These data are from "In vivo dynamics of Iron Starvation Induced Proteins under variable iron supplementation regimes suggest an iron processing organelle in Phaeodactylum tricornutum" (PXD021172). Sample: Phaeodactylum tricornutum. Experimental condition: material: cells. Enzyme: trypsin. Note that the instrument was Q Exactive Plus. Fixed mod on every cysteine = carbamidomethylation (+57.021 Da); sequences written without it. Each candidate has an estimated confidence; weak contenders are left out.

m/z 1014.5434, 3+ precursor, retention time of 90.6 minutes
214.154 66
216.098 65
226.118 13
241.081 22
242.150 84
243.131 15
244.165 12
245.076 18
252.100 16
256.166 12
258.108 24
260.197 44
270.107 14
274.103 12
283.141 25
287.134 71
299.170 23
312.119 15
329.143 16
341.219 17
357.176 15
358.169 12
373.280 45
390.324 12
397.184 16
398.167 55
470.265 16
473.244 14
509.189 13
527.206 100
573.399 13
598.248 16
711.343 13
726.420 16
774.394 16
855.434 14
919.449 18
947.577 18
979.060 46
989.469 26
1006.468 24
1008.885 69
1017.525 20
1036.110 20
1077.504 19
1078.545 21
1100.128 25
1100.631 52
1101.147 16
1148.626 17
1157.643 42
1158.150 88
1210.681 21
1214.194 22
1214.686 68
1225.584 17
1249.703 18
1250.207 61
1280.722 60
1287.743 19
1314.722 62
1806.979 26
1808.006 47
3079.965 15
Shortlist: {"QSAQEALDEISTVIRNPEISSISSILLK": "90%"}
Modified residues: none
Elemental formula: C131H225N35O47
Theoretical neutral mass: 3040.6292 Da
Precursor mass error: -6.8 ppm
Protein: TOG domain-containing protein (PHATRDRAFT_49748, B7GBS0)
Order not shown by the fragments: Q1-S2, Q4-E5, E9-I10, S11-I19, S20-S23, S24-I25, L27-K28
Interpreted peaks: 260.20 (y2) | 373.28 (y3) | 573.40 (y5) | 947.58 (y9) | 979.06 (y18++) | 1100.13 (y20++) | 1157.64 (y21++) | 1214.19 (y22++) | 1249.70 (y23++) | 216.10 (b2) | 287.13 (b3) | 1148.63 (y21-H2O++) | 270.11 (b3-NH3) | 397.18 (b4-H2O) | 398.17 (b4-NH3) | 527.21 (b5-NH3) | 598.25 (b6-NH3) | 1008.89 (parent-NH3+++) | 329.14 (int(AQE)) | 1100.63 (y20++ 13C) | 1158.15 (y21++ 13C)